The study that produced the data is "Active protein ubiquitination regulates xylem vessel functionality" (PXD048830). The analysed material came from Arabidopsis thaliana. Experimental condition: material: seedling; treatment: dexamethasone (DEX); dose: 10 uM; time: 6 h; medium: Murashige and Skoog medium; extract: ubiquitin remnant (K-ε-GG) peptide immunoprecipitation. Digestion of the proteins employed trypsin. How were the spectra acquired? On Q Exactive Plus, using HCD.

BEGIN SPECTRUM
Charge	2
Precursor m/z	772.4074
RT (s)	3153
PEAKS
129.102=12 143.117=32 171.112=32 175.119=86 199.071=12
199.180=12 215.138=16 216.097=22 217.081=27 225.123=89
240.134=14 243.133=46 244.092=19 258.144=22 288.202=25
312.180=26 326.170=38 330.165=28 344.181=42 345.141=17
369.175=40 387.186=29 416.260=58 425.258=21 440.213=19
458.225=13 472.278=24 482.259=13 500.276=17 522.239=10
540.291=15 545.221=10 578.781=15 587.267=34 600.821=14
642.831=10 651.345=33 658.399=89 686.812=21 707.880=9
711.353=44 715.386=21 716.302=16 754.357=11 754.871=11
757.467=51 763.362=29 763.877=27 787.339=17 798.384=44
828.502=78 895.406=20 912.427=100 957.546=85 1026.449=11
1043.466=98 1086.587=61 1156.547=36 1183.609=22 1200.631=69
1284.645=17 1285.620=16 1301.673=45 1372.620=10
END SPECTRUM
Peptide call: (ac)-SITNEEAVK(gg)QLR - 99%
Modified residues: acetylation on the N-terminus and a diglycine remnant of ubiquitin on K9; Elemental formula: C64H110N20O24; Calculated mass: 1542.8002 Da; Residues whose order the peaks leave open: none
Marked peaks:
y1 +R: 175.119
y2 +L: 288.202
y3 +Q: 416.260
y4 +K(gg): 658.399
y5 +V: 757.467
y6 +A: 828.502
y7 +E: 957.546
y8 +E: 1086.587
y9 +N: 1200.631
y9(2+): 600.821
y10 +T: 1301.673
y10(2+): 651.345
y11(2+) +I: 707.880
b2 +(ac)-SI: 243.133
b3 +T: 344.181
b4 +N: 458.225
b5 +E: 587.267
b6 +E: 716.302
b7 +A: 787.339
y9-NH3: 1183.609
y10-NH3: 1284.645
y10-NH3(2+): 642.831
b2-H2O: 225.123
b3-H2O: 326.170
b4-H2O: 440.213
a2: 215.138
int TN: 216.097
int NE: 244.092
int TNE: 345.141
Looks chimeric with: GLSELMNSGNDIHR (2+, m/z 771.87): b2 171.112, b3 258.144, y2 312.180, b4 387.186, y3 425.258, y4 540.291, y6 711.353, y7 798.384, y8 912.427, y9 1043.466, y10 1156.547, y12 1372.620